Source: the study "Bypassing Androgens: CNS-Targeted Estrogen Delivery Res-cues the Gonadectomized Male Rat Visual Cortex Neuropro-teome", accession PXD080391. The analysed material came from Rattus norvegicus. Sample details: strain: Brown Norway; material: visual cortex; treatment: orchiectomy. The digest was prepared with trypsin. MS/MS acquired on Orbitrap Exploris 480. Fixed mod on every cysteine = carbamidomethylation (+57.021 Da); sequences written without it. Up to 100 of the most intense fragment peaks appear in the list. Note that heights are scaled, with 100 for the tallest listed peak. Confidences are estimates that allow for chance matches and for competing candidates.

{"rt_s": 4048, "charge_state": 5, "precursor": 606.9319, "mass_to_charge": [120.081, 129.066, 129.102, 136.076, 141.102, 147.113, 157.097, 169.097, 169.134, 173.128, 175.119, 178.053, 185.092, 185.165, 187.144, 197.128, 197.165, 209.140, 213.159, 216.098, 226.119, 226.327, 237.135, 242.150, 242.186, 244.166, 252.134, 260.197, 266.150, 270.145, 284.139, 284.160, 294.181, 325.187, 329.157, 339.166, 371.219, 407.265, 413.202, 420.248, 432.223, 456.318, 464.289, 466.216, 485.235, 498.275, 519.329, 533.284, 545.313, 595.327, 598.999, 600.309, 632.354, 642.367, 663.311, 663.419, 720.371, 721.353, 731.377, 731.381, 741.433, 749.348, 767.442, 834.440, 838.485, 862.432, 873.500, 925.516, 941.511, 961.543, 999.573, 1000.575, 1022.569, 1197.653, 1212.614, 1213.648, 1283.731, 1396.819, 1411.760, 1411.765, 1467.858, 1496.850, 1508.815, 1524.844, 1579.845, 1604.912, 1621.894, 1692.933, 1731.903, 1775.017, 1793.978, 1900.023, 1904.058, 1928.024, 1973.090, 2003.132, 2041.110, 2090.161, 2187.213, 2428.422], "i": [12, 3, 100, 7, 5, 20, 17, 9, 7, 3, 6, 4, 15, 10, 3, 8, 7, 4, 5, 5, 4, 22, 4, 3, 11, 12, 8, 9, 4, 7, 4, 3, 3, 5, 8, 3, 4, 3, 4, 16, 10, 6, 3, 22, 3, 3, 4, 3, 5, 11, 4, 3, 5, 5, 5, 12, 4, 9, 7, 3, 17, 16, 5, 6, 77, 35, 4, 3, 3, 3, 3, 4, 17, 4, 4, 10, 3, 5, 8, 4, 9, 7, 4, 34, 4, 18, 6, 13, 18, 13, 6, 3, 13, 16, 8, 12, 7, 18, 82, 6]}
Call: RGDHPWIPKPVQIPATSQPSPPVLGMPK [very high, 99%]
Modifications: none
Formula: C139H220N38O36S
Calculated monoisotopic mass: 3029.6273 Da
Precursor error: -1.4 ppm
Source protein: Microtubule-associated protein 6 (Map6, Q63560)
Position in protein: 166-193
Species: Rattus norvegicus
Precursor neutral mass: 3029.623 Da
Ion assignments:
| m/z | ion |
|---|---|
| 129.102 | y1-H2O |
| 147.113 | y1 |
| 244.166 | y2 |
| 252.134 | PAT-H2O internal |
| 270.145 | PAT internal |
| 294.181 | PPV internal |
| 325.187 | PVQ internal |
| 329.157 | b3 |
| 371.219 | y7^2 |
| 407.265 | PPVL internal |
| 432.223 | y4 |
| 464.289 | PPVLG internal |
| 466.216 | b4 |
| 485.235 | PATSQ internal |
| 498.275 | PVLGM internal |
| 545.313 | y5 |
| 595.327 | PPVLGM internal |
| 663.419 | PKPVQI internal |
| 721.353 | a6 |
| 741.433 | y7 |
| 749.348 | b6 |
| 834.440 | a7 |
| 838.485 | y8 |
| 862.432 | b7 |
| 925.516 | y9 |
| 1022.569 | y10 |
| 1411.760 | b12 |
| 1496.850 | a13 |
| 1524.844 | b13 |
| 1621.894 | b14 |
| 1692.933 | b15 |
| 1793.978 | b16 |
Apparently also in the isolation window: KLPSVEGLHAIVVSDRDGVPVIK, charge 4, m/z 607.85; its peaks: b2 242.186, y2 260.197, y4 456.318, b9 961.543, y12 1283.731, y13 1396.819, y14 1467.858, y15 1604.912, y17 1775.017, y18 1904.058, b19 1973.090, y19 2003.132, y20 2090.161, y21 2187.213